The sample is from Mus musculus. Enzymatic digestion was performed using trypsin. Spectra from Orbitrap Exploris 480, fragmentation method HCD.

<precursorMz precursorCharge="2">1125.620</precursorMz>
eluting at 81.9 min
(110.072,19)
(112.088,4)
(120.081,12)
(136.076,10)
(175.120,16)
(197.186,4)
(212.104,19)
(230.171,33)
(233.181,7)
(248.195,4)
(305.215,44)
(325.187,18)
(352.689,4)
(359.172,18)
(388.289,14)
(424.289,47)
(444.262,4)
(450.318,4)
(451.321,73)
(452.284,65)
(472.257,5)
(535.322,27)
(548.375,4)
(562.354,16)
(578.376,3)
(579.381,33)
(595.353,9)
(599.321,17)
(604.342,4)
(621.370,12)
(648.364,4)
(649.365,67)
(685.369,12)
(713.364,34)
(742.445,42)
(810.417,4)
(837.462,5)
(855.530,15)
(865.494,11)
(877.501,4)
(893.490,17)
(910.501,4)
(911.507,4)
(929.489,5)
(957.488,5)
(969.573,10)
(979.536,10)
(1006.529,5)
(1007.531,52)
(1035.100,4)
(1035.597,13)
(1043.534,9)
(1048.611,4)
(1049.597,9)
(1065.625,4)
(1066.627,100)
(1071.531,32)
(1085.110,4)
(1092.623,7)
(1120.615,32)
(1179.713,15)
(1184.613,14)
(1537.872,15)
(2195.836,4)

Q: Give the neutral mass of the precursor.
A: In daltons, 2249.225, from (m/z − 1.00728) × 2.

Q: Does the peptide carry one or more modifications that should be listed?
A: Yes, namely a TMTpro tag on the N-terminus, oxidation on M2 and a TMTpro tag on K13.

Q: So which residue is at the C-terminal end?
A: That is lysine (K).

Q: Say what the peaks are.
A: y6 1066.627, y1 451.321, b3-CH4SO 649.365, b1 452.284, b6-CH4SO 1007.531, a1 424.289, cleaved tag 305.215, y3 742.445, b3 713.364, y2 579.381, b6 1071.531, b7-CH4SO 1120.615, b2-CH4SO 535.322, internal NP 212.104, internal NLP 325.187, internal NPF 359.172, b2 599.321, b5-CH4SO 893.490, y2-NH3 562.354, y4 855.530, y10 1537.872, y7 1179.713, b7 1184.613, imm F 120.081, a3 685.369, imm Y 136.076, y5 969.573, y6-NH3 1049.597, a6 1043.534, a5 929.489, b5 957.488, internal PFNL 472.257, b4 810.417

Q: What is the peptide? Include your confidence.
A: [+304.2071]-FM[+15.9949]NPFNLPNLYQK[+304.2071] (0.99)

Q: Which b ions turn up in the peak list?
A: b1, b2, b3, b4, b5, b6 and b7.